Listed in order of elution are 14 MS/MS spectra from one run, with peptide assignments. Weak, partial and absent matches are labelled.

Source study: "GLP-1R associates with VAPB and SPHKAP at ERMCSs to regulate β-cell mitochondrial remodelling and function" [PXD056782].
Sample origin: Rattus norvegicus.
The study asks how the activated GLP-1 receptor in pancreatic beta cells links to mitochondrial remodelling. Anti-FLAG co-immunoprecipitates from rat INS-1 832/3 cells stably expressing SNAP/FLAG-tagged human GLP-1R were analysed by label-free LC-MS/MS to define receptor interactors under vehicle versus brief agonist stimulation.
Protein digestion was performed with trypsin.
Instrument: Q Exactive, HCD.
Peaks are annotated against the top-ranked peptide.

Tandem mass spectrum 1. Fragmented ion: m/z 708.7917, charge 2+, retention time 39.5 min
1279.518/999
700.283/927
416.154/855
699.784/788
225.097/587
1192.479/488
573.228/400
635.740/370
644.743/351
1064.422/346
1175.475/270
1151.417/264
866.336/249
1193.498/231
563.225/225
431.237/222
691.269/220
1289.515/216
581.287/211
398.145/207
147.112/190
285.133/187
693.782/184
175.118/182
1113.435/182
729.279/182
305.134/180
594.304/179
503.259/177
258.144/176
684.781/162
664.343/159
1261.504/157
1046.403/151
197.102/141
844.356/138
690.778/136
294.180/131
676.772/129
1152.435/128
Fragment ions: 147.112 [y1+ +K] | 573.228 [y5+] | 1064.422 [y9+] | 1192.479 [y10+ +Q] | 1279.518 [y11+ +S] | 225.097 [b2+ +HS] | 844.356 [b7+] | 635.740 [b11++] | 1261.504 [y11-H2O+] | 197.102 [a2+] | 699.784 [parent-H2O++] | 700.283 [parent-NH3++]
Interpretation: HSQYNVDGSMEK, carrying a sodium ion in place of a proton (+21.982 Da) at an undetermined site (prob. 40%); alternatively other (prob. 60%)

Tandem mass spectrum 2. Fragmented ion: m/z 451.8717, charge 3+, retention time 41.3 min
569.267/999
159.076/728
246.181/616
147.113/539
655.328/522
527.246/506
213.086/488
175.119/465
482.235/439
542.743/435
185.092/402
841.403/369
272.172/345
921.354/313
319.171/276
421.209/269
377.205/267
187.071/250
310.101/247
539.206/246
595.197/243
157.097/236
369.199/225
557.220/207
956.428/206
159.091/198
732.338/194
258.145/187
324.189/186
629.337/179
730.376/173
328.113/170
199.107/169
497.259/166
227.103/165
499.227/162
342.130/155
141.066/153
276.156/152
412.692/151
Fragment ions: 175.119 [y1+ +R] | 369.199 [y3+ +HG] | 497.259 [y4+ +Q] | 655.328 [y6+ +GT] | 841.403 [y7+ +W] | 421.209 [y7++] | 956.428 [y8+ +D] | 527.246 [y9++ +P] | 185.092 [b2+ +SP] | 412.692 [y7-NH3++] | 157.097 [a2+] | 328.113 [int(DPD)] | 159.091 [W immonium]
Interpretation: SPDPDWGTQHGR as its M+1 isotope (prob. 99%)
Theoretical neutral mass: 1351.5905 Da | Share of listed intensity explained: 31% | Cleavages seen: 8 of 11 | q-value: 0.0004 | Protein: Synaptopodin-2 (Synpo2, D4A702) | Taxon: Rattus norvegicus

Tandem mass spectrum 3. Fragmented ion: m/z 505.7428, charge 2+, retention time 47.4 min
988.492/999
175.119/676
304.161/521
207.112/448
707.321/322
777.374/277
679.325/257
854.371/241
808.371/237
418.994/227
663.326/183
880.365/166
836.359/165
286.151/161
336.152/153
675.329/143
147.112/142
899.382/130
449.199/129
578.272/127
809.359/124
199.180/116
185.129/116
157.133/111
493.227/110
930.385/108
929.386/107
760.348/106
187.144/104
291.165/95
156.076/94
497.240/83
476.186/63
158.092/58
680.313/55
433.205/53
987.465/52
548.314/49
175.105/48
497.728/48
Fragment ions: 175.119 [y1+ +R] | 304.161 [y2+ +E] | 433.205 [y3+ +E] | 675.329 [y5+ +LE] | 449.199 [y7++ +AE(na)] | 185.129 [b2+ +IA] | 336.152 [b3+ +E(na)] | 707.321 [b6+ +LEE] | 836.359 [b7+ +E] | 158.092 [y1-NH3+] | 286.151 [y2-H2O+] | 880.365 [y7-NH3+] | 157.133 [a2+] | 679.325 [a6+] | 808.371 [a7+]
Interpretation: IAELEEER + a sodium ion in place of a proton (+21.982 Da) (site open) (prob. 90%)
Protein: Microtubule-associated protein 1B (Map1b, P15205) | Taxon: Rattus norvegicus

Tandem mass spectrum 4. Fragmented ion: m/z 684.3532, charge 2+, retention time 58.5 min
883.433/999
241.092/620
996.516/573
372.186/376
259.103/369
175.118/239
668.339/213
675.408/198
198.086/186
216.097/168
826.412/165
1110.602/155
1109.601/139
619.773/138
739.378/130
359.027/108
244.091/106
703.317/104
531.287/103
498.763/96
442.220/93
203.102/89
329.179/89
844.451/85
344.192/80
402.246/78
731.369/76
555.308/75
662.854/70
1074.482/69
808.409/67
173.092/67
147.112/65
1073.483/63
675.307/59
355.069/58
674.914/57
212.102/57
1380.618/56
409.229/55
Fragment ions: 175.118 [y1+ +R] | 402.246 [y3+ +VQ] | 531.287 [y4+ +E] | 668.339 [y5+ +H] | 739.378 [y6+ +A] | 826.412 [y7+ +S] | 883.433 [y8+ +G] | 442.220 [y8++] | 996.516 [y9+ +L] | 498.763 [y9++] | 1109.601 [y10+ +L] | 555.308 [y10++] | 259.103 [b2+ +(carb)-SQ] | 372.186 [b3+ +L] | 808.409 [y7-H2O+] | 241.092 [b2-H2O+] | 344.192 [a3+] | 198.086 [int(GSA-H2O)] | 216.097 [int(GSA)] | 329.179 [int(LGSA)] | 1110.602 [y10+ iso1]
Interpretation: (carb)-SQLLGSAHEVQR (prob. 90%)
Theoretical neutral mass: 1366.6953 Da | Precursor error: -2.5 ppm | Share of listed intensity explained: 76% | Cleavages seen: 9 of 11 | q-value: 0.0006

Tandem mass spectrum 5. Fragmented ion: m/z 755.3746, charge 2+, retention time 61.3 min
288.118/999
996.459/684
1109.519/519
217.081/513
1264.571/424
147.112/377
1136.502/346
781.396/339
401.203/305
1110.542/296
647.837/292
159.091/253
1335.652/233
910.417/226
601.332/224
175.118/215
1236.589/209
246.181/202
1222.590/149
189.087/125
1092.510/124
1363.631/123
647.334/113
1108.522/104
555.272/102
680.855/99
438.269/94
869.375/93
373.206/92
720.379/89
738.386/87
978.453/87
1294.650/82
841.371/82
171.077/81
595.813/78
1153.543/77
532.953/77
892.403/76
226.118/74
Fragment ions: 147.112 [y1+ +K] | 246.181 [y2+ +V] | 996.459 [y9+] | 555.272 [y10++ +L] | 647.334 [y12++ +AL] | 217.081 [b2+ +SE] | 288.118 [b3+ +A] | 401.203 [b4+ +L] | 910.417 [b9+] | 1136.502 [b11+ +PE] | 1264.571 [b12+ +Q] | 1363.631 [b13+ +V] | 978.453 [y9-H2O+] | 1092.510 [y10-NH3+] | 892.403 [b9-H2O+] | 189.087 [a2+] | 373.206 [a4+]
Interpretation: SEALLSESAPEQVK + a sodium ion in place of a proton (+21.982 Da) (site open) (prob. 90%)
Protein: Senataxin (Setx, A0A8I5ZYQ6) | Taxon: Rattus norvegicus

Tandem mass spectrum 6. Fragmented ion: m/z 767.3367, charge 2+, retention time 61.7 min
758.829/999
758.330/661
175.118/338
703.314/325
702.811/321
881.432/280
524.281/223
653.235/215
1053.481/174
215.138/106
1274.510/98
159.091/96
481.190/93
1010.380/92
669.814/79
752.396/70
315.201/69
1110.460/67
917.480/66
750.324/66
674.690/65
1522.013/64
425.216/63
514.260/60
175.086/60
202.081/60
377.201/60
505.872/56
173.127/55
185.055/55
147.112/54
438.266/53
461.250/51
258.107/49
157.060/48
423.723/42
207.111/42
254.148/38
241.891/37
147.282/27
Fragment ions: 175.118 [y1+ +R] | 425.216 [y3+ +YS] | 524.281 [y4+ +V] | 752.396 [y6+ +VE] | 881.432 [y7+ +E] | 1053.481 [y9+ +GD] | 481.190 [b4+] | 653.235 [b6+ +GD] | 1010.380 [b9+ +EVE] | 758.330 [parent-H2O++] | 758.829 [parent-NH3++]
Interpretation: EISEGDEVEVYSR and a sodium ion in place of a proton (+21.982 Da), position not fixed by the fragments (prob. 90%)

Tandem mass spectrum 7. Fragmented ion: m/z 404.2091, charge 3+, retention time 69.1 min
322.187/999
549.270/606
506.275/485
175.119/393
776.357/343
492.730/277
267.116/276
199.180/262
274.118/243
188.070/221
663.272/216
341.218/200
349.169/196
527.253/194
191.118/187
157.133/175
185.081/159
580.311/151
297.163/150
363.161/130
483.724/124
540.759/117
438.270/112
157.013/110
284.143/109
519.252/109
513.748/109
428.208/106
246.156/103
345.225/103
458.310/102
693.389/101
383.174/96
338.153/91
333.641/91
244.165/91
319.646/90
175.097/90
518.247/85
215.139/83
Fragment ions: 175.119 [y1+ +R] | 246.156 [y2+ +A] | 345.225 [y3+ +V] | 458.310 [y4+ +L] | 513.748 [y9++] | 549.270 [y10++ +A] | 540.759 [y10-NH3++] | 157.133 [a2+]
Interpretation: IALTDNSLVAR with a calcium ion in place of two protons (+37.947 Da) (unlocalised) (prob. 90%)

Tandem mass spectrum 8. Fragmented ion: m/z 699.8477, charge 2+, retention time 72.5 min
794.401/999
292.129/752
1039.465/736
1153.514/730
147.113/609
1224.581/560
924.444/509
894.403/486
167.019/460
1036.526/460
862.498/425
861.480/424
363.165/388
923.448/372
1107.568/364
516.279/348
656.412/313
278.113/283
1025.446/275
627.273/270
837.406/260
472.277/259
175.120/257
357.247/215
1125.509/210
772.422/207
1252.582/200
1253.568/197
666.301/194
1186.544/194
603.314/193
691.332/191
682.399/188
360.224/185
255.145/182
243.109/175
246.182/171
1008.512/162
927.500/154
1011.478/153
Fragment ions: 147.113 [y1+ +K] | 246.182 [y2+ +V] | 360.224 [y3+ +N] | 772.422 [y7+] | 923.448 [y8+ +E(na)] | 1036.526 [y9+ +L] | 1107.568 [y10+ +A] | 292.129 [b3+ +SGF] | 363.165 [b4+ +A] | 627.273 [b6+ +LE(na)] | 1039.465 [b10+] | 1153.514 [b11+ +N] | 1252.582 [b12+ +V] | 1011.478 [a10+] | 1224.581 [a12+] | 691.332 [parent-NH3++]
Interpretation: SGFALEPSVENVK with a sodium ion in place of a proton (+21.982 Da); the site is not settled (prob. 90%)
Protein: Protein phosphatase 1B (Ppm1b, P35815) | Taxon: Rattus norvegicus

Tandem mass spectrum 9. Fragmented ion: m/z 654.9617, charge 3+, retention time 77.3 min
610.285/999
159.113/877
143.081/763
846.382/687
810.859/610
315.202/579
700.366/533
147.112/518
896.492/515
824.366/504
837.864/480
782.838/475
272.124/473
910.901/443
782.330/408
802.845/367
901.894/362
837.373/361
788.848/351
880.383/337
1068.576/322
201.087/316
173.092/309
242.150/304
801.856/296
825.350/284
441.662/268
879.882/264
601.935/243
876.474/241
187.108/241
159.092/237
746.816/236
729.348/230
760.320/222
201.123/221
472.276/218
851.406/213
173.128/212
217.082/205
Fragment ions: 147.112 [y1+ +K] | 315.202 [y3+ +PA] | 810.859 [y15++] | 846.382 [y16++ +A] | 910.901 [y17++ +E] | 143.081 [b2+ +AA] | 272.124 [b3+ +E] | 201.123 [y2-NH3+] | 801.856 [y15-H2O++] | 837.373 [y16-H2O++] | 837.864 [y16-NH3++] | 901.894 [y17-H2O++]
Interpretation: AAEAGVTEDQYGFLGTPAK and a calcium ion in place of two protons (+37.947 Da), position not fixed by the fragments (prob. 40%); alternatively other (prob. 60%)

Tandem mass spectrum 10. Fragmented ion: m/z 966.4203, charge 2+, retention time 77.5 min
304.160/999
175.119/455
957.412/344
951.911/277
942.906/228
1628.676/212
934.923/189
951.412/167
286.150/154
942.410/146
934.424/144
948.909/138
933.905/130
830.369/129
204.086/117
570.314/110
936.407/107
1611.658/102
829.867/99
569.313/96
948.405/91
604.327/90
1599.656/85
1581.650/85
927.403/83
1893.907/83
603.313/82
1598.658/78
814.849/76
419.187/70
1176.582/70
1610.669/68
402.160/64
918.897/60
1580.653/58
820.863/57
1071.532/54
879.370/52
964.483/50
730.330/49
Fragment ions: 175.119 [y1+ +R] | 304.160 [y2+ +E] | 419.187 [y3+ +D] | 603.313 [y5+ +AL] | 1176.582 [y11+] | 829.867 [y15++] | 1628.676 [b16+] | 286.150 [y2-H2O+] | 402.160 [y3-NH3+] | 1071.532 [y10-H2O+] | 820.863 [y15-H2O++] | 1610.669 [b16-H2O+] | 1611.658 [b16-NH3+] | 957.412 [parent-H2O++] | 830.369 [y15++ iso1]
Interpretation: ASDAEIMSSQSALALDER with a calcium ion in place of two protons (+37.947 Da) (unlocalised) (prob. 40%); alternatively other (prob. 60%)

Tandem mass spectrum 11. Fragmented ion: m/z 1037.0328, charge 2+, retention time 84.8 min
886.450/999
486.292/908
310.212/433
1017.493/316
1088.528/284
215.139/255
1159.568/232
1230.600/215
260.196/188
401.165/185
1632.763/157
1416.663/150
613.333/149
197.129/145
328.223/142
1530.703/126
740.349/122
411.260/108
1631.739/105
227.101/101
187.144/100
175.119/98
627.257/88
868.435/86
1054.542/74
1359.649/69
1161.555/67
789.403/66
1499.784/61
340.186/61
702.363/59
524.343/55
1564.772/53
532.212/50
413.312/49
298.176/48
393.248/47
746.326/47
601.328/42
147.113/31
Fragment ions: 147.113 [y1+ +K] | 260.196 [y2+ +L] | 486.292 [y4+ +PE] | 702.363 [y6+ +TD] | 789.403 [y7+ +S] | 886.450 [y8+ +P] | 1017.493 [y9+ +M] | 1088.528 [y10+ +A] | 1159.568 [y11+ +A] | 1230.600 [y12+ +A] | 1359.649 [y13+ +E] | 1416.663 [y14+ +G] | 1530.703 [y15+ +N] | 1631.739 [y16+ +T] | 215.139 [b2+ +LT] | 328.223 [b3+ +I] | 868.435 [y8-H2O+] | 197.129 [b2-H2O+] | 310.212 [b3-H2O+] | 524.343 [b5-H2O+] | 187.144 [a2+] | 227.101 [int(PE)] | 340.186 [int(PEL)] | 401.165 [int(PSTD)] | 627.257 [int(PSTDPE)]
Interpretation: LTILTNGEAAAMPSTDPELK as its M+1 isotope (prob. 99%)
Theoretical neutral mass: 2071.0507 Da | Share of listed intensity explained: 82% | Cleavages seen: 16 of 19 | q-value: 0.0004 | Protein: ATP-dependent RNA helicase (Ddx18, Q5XHY0) | Taxon: Rattus norvegicus

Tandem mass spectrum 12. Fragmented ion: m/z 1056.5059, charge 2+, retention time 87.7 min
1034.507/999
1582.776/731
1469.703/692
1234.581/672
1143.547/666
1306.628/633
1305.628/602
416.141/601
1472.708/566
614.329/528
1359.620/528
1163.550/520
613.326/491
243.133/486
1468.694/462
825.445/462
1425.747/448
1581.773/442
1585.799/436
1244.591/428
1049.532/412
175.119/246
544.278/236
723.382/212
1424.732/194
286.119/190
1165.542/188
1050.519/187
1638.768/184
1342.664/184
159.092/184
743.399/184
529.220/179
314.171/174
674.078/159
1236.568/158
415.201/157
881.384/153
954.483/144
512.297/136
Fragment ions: 175.119 [y1+ +R] | 1034.507 [y10+] | 1163.550 [y11+ +E] | 1234.581 [y12+ +A] | 1305.628 [y13+ +A] | 1468.694 [y14+ +Y] | 1581.773 [y15+ +L] | 416.141 [b4+] | 529.220 [b5+ +I] | 1306.628 [y13+ iso1] | 1469.703 [y14+ iso1] | 1582.776 [y15+ iso1]
Interpretation: DDQGILYAAEPTSAISSESR as its M+2 isotope (prob. 90%)
Theoretical neutral mass: 2108.9862 Da | Share of listed intensity explained: 44% | Cleavages seen: 8 of 19 | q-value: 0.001 | Protein: VRK serine/threonine kinase 3 (Vrk3, F7F2H0) | Taxon: Rattus norvegicus

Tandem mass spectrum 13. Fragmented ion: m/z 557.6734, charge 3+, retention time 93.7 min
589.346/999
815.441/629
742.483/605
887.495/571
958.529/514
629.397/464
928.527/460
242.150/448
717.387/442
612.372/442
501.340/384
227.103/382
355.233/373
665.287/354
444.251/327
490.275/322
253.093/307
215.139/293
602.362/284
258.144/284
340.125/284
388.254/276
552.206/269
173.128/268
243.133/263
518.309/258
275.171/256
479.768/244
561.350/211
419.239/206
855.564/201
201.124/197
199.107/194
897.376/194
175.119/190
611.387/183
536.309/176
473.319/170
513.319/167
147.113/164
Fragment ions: 147.113 [y1+ +K] | 275.171 [y2+ +Q] | 388.254 [y3+ +L] | 501.340 [y4+ +L] | 629.397 [y5+ +Q] | 742.483 [y6+ +I] | 855.564 [y7+ +I] | 490.275 [b5+] | 589.346 [b6+ +V] | 815.441 [b8+ +PE] | 928.527 [b9+ +I] | 258.144 [y2-NH3+] | 612.372 [y5-NH3+] | 561.350 [a6+] | 199.107 [int(PE-CO)] | 215.139 [int(EI-CO)] | 227.103 [int(PE)] | 242.150 [int(IQ)] | 243.133 [int(EI)] | 355.233 [int(IIQ)] | 419.239 [int(PAHL)] | 518.309 [int(PAHLV)]
Interpretation: APAHLVPEIIQLLQK as its M+1 isotope (prob. 99%)
Theoretical neutral mass: 1668.9927 Da | Share of listed intensity explained: 61% | Cleavages seen: 9 of 14 | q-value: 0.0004 | Protein: Pumilio homolog 3 (Pum3, Q562C7) | Taxon: Rattus norvegicus

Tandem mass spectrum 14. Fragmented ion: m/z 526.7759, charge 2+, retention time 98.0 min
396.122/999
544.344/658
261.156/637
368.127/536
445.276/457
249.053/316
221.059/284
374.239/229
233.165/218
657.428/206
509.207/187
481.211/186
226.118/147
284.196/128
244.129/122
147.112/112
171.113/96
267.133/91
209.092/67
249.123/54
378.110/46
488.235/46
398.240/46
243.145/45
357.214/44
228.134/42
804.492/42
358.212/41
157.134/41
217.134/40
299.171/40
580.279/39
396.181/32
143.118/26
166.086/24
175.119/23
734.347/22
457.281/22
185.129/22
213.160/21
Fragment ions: 147.112 [y1+ +K] | 261.156 [y2+ +N] | 374.239 [y3+ +L] | 445.276 [y4+ +A] | 544.344 [y5+ +V] | 657.428 [y6+ +I] | 804.492 [y7+ +F] | 249.053 [b2+ +C(triox)P] | 396.122 [b3+ +F] | 509.207 [b4+ +I] | 243.145 [y2-H2O+] | 244.129 [y2-NH3+] | 357.214 [y3-NH3+] | 378.110 [b3-H2O+] | 221.059 [a2+] | 368.127 [a3+] | 481.211 [a4+] | 143.118 [int(VA-CO)] | 157.134 [int(AL-CO)] | 171.113 [int(VA)] | 185.129 [int(AL)] | 213.160 [int(IV)] | 228.134 [int(LN)] | 284.196 [int(IVA)] | 299.171 [int(ALN)] | 358.212 [int(PFI)] | 398.240 [int(VALN)] | 457.281 [int(PFIV)]
Interpretation: C(triox)PFIVALNK (prob. 85%); alternatively other (prob. 15%)
Theoretical neutral mass: 1051.5372 Da | Precursor error: +0.0 ppm | Share of listed intensity explained: 88% | Cleavages seen: 7 of 8 | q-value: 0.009